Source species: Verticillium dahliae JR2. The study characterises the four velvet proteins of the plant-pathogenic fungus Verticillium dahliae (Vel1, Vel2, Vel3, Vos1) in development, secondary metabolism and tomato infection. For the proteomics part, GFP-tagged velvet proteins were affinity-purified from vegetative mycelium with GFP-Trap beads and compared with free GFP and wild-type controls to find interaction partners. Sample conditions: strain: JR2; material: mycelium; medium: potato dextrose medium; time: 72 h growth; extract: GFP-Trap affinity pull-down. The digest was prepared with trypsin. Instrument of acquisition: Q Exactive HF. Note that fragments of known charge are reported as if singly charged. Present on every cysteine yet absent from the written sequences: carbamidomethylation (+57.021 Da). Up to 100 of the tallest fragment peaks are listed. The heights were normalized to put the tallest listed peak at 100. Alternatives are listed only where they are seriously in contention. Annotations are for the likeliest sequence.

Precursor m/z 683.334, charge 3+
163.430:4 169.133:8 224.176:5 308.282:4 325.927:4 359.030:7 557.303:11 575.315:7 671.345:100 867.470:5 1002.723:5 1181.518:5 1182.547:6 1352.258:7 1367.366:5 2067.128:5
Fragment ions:
* 1181.518 = y11
* 557.303 = b5
* 671.345 = b6
* 867.470 = b8
Top hit: RVSVDNPVTNEDGTTTNTK (0.60)